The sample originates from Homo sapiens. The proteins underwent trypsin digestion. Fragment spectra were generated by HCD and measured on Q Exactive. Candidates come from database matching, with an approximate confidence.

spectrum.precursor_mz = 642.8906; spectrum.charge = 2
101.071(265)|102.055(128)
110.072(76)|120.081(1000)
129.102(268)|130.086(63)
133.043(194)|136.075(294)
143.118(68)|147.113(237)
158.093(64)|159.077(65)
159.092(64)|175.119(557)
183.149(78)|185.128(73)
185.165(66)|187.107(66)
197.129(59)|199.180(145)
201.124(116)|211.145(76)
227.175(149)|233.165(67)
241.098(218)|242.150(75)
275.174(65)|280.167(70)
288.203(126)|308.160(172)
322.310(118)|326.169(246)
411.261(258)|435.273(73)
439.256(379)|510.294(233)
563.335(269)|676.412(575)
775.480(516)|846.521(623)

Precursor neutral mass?
M = (m/z − 1.00728) × 2 = 1283.767 Da.

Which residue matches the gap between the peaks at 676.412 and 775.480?
gap=99.068; residue=valine (V); residue mass=99.068

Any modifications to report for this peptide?
Yes. Present: cyclisation to pyroglutamate on the N-terminus.

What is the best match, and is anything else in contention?
- (-17.03)-QTLLAVLQFLR | very strong, 99%

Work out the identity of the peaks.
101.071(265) [immonium Q]|102.055(128) [n/a]
110.072(76) [n/a]|120.081(1000) [immonium F]
129.102(268) [n/a]|130.086(63) [n/a]
133.043(194) [n/a]|136.075(294) [n/a]
143.118(68) [n/a]|147.113(237) [n/a]
158.093(64) [y1-NH3]|159.077(65) [n/a]
159.092(64) [n/a]|175.119(557) [y1]
183.149(78) [n/a]|185.128(73) [int. LA]
185.165(66) [n/a]|187.107(66) [n/a]
197.129(59) [n/a]|199.180(145) [int. LL-CO]
201.124(116) [n/a]|211.145(76) [n/a]
227.175(149) [int. LL]|233.165(67) [n/a]
241.098(218) [n/a]|242.150(75) [int. LQ]
275.174(65) [n/a]|280.167(70) [n/a]
288.203(126) [y2]|308.160(172) [b3-H2O]
322.310(118) [n/a]|326.169(246) [b3]
411.261(258) [a4]|435.273(73) [y3]
439.256(379) [b4]|510.294(233) [b5]
563.335(269) [y4]|676.412(575) [y5]
775.480(516) [y6]|846.521(623) [y7]